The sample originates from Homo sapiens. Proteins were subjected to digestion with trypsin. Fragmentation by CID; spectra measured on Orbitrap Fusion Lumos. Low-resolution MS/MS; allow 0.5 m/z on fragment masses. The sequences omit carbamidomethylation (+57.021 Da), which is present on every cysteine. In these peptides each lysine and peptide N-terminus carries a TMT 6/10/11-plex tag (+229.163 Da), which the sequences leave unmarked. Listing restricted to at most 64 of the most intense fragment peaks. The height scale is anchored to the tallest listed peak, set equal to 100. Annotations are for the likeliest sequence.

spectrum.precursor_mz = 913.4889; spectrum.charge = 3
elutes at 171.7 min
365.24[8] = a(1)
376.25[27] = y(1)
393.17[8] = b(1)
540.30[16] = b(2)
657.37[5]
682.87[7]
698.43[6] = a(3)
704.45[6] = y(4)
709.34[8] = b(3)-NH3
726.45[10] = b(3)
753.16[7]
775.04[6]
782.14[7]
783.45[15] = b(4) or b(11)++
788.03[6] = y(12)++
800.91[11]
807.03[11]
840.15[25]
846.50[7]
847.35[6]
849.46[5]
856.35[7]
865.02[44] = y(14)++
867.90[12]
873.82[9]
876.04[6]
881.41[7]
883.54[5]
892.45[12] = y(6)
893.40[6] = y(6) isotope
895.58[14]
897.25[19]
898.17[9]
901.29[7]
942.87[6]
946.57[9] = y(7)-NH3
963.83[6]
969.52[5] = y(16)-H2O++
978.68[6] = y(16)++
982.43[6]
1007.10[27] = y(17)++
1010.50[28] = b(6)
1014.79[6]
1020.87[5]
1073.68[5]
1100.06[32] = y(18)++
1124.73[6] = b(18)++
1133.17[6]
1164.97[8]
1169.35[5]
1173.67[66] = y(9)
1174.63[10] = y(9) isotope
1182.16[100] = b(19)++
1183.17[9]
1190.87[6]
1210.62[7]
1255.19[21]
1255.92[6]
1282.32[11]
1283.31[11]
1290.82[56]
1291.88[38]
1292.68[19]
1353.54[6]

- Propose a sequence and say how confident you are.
  YFWGNLPGMNRPLASTVNDK - confident, 99%

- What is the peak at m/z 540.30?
  The signal at m/z 540.30 is annotated b(2): the first 2 residues (YF), charge 1+.

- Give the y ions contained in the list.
  y1, y4, y6, y9, y12, y14, y16, y17 and y18.

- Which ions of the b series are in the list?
  b1, b2, b3, b6, b18 and b19.